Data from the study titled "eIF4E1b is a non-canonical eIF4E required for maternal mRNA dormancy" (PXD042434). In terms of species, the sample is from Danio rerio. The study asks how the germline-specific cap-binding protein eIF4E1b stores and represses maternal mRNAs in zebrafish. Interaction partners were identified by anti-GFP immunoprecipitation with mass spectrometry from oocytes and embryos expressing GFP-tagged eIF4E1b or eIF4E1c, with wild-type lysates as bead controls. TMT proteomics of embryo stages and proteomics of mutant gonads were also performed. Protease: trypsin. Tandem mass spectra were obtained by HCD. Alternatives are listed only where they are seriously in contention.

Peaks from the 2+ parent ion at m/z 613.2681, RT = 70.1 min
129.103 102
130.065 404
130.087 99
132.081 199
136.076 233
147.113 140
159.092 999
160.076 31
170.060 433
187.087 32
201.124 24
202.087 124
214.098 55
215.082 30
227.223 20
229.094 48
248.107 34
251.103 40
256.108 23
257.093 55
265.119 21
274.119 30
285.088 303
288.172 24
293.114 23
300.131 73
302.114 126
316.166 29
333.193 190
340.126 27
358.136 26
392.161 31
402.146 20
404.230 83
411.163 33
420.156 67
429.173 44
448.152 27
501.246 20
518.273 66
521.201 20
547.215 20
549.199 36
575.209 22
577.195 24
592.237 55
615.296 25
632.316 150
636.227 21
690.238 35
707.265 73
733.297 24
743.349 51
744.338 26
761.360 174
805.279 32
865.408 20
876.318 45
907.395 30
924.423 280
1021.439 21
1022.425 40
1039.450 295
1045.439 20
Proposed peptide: WDYENNAWK [very high]
Mods: none
Calculated mass: 1224.5200 Da
Share of listed intensity explained: 60%
Bonds covered: 8 of 8
Precursor neutral mass: 1224.522 Da
Fragment ions: y1 at 147.113; y2 at 333.193; y3 at 404.230; y4 at 518.273; y5 at 632.316; y6 at 761.360; y7 at 924.423; y8 at 1039.450; b2 at 302.114; y1-H2O at 129.103; y1-NH3 at 130.087; y2-NH3 at 316.166; y4-NH3 at 501.246; y5-NH3 at 615.296; y6-H2O at 743.349; y6-NH3 at 744.338; y7-NH3 at 907.395; y8-H2O at 1021.439; y8-NH3 at 1022.425; b6-NH3 at 805.279; b7-NH3 at 876.318; a2 at 274.119; int. NN at 229.094; int. YE-CO at 265.119; int. YE at 293.114; int. NNA at 300.131; int. ENN-H2O at 340.126; int. ENN at 358.136; int. ENNA at 429.173; int. YENN at 521.201; imm. Y at 136.076; imm. W at 159.092